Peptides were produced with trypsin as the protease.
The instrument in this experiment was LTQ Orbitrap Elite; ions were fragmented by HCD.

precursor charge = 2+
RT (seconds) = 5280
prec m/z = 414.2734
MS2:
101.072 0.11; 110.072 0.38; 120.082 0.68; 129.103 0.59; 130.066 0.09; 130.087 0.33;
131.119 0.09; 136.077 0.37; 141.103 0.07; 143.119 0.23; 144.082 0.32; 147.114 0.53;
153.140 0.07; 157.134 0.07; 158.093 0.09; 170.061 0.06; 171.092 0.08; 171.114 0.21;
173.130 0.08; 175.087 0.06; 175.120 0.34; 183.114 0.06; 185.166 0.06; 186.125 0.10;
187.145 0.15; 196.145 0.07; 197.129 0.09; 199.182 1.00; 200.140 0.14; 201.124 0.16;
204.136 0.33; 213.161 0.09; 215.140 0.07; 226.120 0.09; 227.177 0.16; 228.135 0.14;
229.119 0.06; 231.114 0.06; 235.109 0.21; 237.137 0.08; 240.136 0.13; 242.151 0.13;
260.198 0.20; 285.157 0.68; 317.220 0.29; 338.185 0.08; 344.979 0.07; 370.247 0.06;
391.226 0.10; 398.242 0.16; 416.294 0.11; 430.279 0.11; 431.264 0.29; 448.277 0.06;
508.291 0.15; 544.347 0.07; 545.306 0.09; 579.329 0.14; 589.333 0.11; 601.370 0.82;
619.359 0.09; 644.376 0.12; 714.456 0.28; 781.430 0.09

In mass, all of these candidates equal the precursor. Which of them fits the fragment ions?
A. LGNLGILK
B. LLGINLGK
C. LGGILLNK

B, sequence LLGINLGK.

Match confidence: confident
Fragment matches:
y1-H2O: 129.103
y1-NH3: 130.087
y1: 147.114
y2-H2O: 186.125
a2: 199.182
y2: 204.136
b2: 227.177
internal-GIN: 285.157
y3: 317.220
internal-LGIN: 398.242
y4: 431.264
y5: 544.347
y6: 601.370
y7: 714.456